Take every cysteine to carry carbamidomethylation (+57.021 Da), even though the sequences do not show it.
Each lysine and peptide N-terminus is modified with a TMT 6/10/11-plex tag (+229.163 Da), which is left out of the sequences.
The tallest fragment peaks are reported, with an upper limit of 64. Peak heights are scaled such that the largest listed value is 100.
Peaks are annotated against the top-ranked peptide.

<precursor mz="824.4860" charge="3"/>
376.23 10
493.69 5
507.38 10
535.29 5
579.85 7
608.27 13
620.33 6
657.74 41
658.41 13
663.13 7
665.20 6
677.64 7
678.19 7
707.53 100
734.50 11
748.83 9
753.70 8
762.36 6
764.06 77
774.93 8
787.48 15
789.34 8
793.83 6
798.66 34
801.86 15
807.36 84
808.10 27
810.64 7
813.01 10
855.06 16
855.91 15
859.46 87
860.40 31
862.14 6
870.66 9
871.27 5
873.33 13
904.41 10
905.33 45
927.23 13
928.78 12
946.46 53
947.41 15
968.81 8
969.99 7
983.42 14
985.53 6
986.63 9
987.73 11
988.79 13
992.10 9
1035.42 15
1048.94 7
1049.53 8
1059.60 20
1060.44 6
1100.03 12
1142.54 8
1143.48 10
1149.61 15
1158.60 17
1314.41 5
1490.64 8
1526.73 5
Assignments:
376.23	y1 +K
507.38	y2 +M
620.33	y3 +L
762.36	y5 +AA
859.46	y6 +P
946.46	y7 +S
1059.60	y8 +L
1158.60	y9 +V
579.85	y9^2
873.33	b6
986.63	b7 +I
493.69	b7^2
608.27	b10^2 +GNG
807.36	b14^2
983.42	b18^2
734.50	y13-18^2
657.74	y11^2 or b11^2
860.40	y6+i
947.41	y7+i
1060.44	y8+i
Possible identities: {"ENVTSIIGNGVVLSPAALMK": "confident"}
Calculated mass: 2470.4235 Da
Precursor mass error: +5.1 ppm
From protein: Adenylosuccinate synthetase (purA, P0A7D6)
Position in protein: 63-82
Taxon: Escherichia coli
Neutral mass: 2470.436 Da
Residues whose order the peaks leave open: E1-I6, G8-G10

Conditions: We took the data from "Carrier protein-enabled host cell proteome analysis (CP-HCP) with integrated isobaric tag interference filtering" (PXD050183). The sample was obtained from Escherichia coli. Experimental condition: strain: DH5-alpha; material: cell lysate digest; medium: LB broth. The enzyme used for digestion was trypsin. Fragmentation was carried out by CID, with Orbitrap Fusion as the instrument. Expect fragment mass errors of up to 0.5 m/z.